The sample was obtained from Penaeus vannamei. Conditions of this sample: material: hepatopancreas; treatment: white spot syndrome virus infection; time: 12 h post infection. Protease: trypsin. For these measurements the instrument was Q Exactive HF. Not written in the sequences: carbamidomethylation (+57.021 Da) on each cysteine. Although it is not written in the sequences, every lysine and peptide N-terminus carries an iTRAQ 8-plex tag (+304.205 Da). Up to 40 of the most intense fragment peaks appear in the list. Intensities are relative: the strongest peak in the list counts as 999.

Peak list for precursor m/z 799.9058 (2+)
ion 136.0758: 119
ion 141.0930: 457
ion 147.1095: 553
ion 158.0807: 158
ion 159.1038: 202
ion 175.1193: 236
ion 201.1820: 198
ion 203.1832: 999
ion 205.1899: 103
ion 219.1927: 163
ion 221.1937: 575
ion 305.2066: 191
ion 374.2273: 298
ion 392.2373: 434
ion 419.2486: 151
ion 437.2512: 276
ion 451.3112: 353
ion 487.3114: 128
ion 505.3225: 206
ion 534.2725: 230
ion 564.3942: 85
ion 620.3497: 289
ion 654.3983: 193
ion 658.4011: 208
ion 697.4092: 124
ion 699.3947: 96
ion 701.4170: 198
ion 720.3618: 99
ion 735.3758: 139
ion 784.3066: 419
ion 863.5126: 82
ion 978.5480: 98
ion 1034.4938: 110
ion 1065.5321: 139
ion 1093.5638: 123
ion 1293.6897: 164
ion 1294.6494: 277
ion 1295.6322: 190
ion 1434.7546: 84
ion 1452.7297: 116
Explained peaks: 136.0758 is immonium Y, 175.1193 is y1, 437.2512 is y3, 1065.5321 is y9
Top hit: NDLNQGTDYVR
P(correct): 80%